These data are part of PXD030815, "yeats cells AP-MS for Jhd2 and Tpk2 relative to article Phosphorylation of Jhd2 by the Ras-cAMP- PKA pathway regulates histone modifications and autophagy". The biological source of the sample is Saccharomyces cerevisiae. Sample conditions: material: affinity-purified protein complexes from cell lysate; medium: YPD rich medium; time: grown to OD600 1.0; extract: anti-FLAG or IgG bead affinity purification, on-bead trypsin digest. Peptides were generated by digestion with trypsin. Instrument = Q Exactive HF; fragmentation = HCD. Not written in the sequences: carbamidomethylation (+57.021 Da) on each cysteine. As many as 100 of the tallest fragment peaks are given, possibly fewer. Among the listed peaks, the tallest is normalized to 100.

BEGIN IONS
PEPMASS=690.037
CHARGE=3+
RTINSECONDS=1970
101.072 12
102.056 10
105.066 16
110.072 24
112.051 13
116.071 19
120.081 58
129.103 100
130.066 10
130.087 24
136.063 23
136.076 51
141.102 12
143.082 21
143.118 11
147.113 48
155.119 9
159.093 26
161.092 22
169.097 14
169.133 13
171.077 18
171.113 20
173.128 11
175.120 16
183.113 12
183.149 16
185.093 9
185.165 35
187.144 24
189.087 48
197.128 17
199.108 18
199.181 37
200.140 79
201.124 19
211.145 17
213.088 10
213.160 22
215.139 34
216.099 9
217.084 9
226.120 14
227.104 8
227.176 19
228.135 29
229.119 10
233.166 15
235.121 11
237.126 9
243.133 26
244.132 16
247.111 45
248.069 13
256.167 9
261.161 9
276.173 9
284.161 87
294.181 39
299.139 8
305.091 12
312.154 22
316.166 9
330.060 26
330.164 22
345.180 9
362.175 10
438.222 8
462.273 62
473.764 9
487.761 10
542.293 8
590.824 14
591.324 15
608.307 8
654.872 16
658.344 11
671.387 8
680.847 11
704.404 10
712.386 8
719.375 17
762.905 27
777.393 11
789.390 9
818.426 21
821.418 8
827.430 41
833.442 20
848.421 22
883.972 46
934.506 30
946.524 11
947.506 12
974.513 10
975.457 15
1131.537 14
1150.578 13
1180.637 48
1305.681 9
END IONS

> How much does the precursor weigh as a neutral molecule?
Applying (m/z − 1.00728) × 3 yields 2067.089 Da.

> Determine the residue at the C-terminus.
K = lysine.

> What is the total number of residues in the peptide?
Residue count: 18.

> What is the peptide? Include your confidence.
STIIETDKPHIELEPAFK (almost certain, 99%)

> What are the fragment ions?
y1-18 (129.103) | b3-18 (284.161) | y4 (462.273) | imm(F) (120.081) | b2 (189.087) | y1 (147.113) | y10 (1180.637) | y15(2+) (883.972) | y14(2+) (827.430) | y2 (294.181) | y13(2+) (762.905) | imm(H) (110.072) | y1-17 (130.087) | a2 (161.092) | y14-18(2+) (818.426) | y7 (833.442) | b2-18 (171.077) | int. PHIELE (719.375) | y11(2+) (654.872) | y10(2+) isotope (591.324) | y10(2+) (590.824) | y3(2+) (183.113) | y8 (946.524) | imm(E) (102.056) | y6 (704.404) | y2-18 (276.173) | int. TDK (345.180) | int. PAF (316.166) | y8(2+) (473.764) | y12(2+) (712.386) | y9(2+) (542.293)

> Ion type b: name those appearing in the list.
b2.

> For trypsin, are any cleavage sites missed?
No, none.

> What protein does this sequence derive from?
Rab GDP-dissociation inhibitor (GDI1, P39958), residues 365 to 382.

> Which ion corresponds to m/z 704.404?
m/z 704.404, ion y6, the last 6 residues (LEPAFK), charge 1+.